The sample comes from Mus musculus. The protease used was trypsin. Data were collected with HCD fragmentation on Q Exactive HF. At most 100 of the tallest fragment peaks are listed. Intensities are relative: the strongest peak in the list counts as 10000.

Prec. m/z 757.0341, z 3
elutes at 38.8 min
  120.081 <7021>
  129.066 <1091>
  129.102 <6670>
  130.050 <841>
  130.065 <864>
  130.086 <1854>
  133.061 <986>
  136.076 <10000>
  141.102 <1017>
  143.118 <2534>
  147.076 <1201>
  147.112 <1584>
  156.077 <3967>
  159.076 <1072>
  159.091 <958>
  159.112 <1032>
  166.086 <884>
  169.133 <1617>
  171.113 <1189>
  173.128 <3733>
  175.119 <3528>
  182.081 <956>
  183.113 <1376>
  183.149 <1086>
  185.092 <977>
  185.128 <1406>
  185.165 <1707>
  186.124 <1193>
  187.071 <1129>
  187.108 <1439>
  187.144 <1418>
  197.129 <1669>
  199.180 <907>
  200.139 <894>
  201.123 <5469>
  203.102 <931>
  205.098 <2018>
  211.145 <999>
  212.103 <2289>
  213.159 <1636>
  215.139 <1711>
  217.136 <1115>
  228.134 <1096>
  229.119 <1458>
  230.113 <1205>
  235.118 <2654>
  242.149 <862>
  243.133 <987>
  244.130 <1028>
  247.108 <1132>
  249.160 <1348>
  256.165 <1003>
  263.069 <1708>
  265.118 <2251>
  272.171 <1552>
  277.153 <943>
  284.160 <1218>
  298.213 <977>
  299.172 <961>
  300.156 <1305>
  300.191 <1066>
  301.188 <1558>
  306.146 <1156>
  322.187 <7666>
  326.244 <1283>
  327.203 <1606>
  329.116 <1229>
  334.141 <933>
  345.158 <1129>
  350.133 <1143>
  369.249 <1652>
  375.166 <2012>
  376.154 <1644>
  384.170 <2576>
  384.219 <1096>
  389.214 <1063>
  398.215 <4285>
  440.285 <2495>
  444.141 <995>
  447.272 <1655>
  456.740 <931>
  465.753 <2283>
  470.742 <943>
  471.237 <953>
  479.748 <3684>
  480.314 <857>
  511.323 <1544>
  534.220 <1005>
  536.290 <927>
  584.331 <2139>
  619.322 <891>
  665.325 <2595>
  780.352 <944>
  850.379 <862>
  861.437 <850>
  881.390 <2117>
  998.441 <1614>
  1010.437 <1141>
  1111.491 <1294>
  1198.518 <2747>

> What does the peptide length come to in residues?
The peptide is 19 residues long.

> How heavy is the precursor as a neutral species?
Multiplying (m/z − 1.00728) by 3 gives a neutral mass of 2268.080 Da.

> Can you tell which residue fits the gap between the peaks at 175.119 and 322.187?
Measured gap 147.068 versus residue mass 147.068: a match to phenylalanine (F).

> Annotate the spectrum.
136.076  imm. Y
322.187  y2
120.081  imm. F
398.215  b7 2+
479.748  b8 2+
175.119  y1
1198.518  y10
235.118  b2
665.325  y5
584.331  b5
881.390  y7
375.166  int PNY
447.272  b4
1111.491  y9
1010.437  y8
389.214  b7-H2O 2+
471.237  b8-NH3 2+
780.352  y6
470.742  b8-H2O 2+
536.290  b9 2+

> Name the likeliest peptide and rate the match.
HPVIHPNYLSTETDVEDFR
Probability correct: 99%

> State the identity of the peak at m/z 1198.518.
m/z 1198.518, ion y10, the last 10 residues (STETDVEDFR), charge 1+.

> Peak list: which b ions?
b2, b4, b5, b7, b8 and b9.

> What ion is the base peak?
For m/z 136.076, the assignment is imm. Y: the immonium ion of tyrosine.